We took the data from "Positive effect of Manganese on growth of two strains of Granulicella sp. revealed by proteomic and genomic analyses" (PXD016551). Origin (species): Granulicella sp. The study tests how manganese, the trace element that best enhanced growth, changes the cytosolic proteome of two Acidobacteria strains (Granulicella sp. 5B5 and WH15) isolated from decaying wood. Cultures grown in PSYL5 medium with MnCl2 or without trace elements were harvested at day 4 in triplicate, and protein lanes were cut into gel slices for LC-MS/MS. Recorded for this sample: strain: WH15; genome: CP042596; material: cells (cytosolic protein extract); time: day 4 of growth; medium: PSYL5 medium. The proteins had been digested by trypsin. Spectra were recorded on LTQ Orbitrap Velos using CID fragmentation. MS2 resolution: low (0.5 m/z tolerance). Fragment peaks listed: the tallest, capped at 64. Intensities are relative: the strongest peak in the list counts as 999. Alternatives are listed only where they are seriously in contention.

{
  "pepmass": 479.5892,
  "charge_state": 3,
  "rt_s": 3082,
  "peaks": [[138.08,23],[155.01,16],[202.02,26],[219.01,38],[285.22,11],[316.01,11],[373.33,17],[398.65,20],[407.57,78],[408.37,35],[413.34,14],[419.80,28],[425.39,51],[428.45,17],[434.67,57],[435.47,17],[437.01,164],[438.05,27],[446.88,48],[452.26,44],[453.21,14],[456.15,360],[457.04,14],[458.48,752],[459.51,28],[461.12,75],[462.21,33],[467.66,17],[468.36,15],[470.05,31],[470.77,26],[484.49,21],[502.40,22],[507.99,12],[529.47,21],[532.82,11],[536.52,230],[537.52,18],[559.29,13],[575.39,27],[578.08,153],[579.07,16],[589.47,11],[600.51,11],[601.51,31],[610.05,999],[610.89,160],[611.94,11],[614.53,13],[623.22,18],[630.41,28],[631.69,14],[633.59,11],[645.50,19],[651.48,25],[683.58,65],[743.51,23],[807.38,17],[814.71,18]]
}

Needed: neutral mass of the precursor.
Taking the proton mass 1.00728 off the m/z and then multiplying by 3 gives 1435.746 Da.

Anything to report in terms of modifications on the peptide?
Yes, list oxidation on M2 and oxidation on M3.

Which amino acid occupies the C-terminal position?
K, that is, lysine.

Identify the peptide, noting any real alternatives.
AM[+15.9949]M[+15.9949]GAEAIKELLK [almost certain]

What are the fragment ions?
mz,ion
219.01,b2
456.15,y12³⁺
502.40,y4
536.52,y10²⁺
610.05,y11²⁺
630.41,y5
683.58,y12²⁺
743.51,y6